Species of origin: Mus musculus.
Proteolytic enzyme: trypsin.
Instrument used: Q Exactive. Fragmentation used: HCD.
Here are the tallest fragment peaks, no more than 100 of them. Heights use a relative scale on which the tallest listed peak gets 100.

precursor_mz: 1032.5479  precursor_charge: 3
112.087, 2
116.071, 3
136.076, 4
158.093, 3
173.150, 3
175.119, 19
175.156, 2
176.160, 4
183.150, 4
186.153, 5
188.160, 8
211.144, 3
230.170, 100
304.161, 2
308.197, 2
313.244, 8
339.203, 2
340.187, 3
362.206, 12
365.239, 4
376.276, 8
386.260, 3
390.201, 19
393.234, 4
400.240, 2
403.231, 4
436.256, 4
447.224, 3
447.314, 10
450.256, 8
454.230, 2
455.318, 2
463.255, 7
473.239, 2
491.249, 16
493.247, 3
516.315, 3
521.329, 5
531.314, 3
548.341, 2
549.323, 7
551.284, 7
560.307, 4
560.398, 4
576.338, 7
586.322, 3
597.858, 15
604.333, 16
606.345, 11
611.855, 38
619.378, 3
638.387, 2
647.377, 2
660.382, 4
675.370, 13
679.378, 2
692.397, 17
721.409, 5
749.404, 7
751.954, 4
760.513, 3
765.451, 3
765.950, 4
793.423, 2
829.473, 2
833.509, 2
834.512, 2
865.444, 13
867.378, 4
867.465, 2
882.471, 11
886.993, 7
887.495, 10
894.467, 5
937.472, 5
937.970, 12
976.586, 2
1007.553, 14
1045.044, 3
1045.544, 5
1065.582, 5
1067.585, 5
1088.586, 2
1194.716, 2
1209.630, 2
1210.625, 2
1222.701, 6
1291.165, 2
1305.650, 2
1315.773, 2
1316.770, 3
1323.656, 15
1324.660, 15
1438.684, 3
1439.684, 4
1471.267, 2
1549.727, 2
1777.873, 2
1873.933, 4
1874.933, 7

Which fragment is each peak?
175.119 (y1) | 304.161 (y2) | 403.231 (y3) | 516.315 (y4) | 679.378 (y5) | 793.423 (y6) | 894.467 (y7) | 1007.553 (y8) | 1323.656 (y12) | 1438.684 (y13) | 1873.933 (y17) | 937.472 (y17++) | 390.201 (b1) | 491.249 (b2) | 604.333 (b3) | 675.370 (b4) | 865.444 (b5) | 1222.701 (b6) | 611.855 (b6++) | 660.382 (b7++) | 765.451 (b9++) | 829.473 (b10++) | 886.993 (b11++) | 1045.044 (b15++) | 158.093 (y1-NH3) | 1305.650 (y12-H2O) | 1549.727 (y14-NH3) | 473.239 (b2-H2O) | 586.322 (b3-H2O) | 362.206 (a1) | 463.255 (a2) | 576.338 (a3) | 647.377 (a4) | 1194.716 (a6) | 308.197 (int(PPL)) | 339.203 (int(PLQ)) | 436.256 (int(PPLQ)) | 454.230 (int(PLQD)) | 551.284 (int(PPLQD)) | 619.378 (int(AW[Trp->Kynurenin]K[TMT6plex])) | 112.087 (imm. R-NH3) | 136.076 (imm. Y) | 230.170 (intact tag) | 765.950 (b9++ iso1) | 887.495 (b11++ iso1) | 1045.544 (b15++ iso1) | 1324.660 (y12 iso1) | 1439.684 (y13 iso1) | 1874.933 (y17 iso1)

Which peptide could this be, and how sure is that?
[TMT6plex]-C[Carbamidomethyl]TLAW[Trp->Kynurenin]K[TMT6plex]PPLQDGGSDITNYIVER (probable)